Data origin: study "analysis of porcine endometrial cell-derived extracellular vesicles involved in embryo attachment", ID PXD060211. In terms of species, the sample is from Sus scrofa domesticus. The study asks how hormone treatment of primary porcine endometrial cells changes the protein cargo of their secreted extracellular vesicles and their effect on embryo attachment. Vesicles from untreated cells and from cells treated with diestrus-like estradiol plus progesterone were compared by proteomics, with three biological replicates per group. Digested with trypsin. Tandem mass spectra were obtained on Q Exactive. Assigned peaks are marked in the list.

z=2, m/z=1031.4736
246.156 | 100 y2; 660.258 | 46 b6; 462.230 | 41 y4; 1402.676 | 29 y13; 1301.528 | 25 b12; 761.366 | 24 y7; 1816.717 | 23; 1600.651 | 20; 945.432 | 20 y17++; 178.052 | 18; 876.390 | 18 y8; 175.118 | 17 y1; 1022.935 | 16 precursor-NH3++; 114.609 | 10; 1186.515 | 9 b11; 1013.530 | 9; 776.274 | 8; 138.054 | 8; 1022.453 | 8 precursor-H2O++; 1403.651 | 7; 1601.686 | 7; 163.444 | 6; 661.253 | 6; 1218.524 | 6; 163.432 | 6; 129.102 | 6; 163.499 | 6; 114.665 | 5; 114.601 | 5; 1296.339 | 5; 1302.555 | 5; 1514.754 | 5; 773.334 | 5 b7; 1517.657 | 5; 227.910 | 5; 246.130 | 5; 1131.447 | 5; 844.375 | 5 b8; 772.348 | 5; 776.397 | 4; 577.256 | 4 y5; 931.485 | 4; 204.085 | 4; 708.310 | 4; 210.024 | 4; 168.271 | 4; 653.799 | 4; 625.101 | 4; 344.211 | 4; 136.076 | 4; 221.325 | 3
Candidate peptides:
1. GDRSEDLAINDDLADTDAR, probability 99%
Mass error: +3.9 ppm | Share of listed intensity explained: 60% | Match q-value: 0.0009 | Neutral mass: 2060.933 Da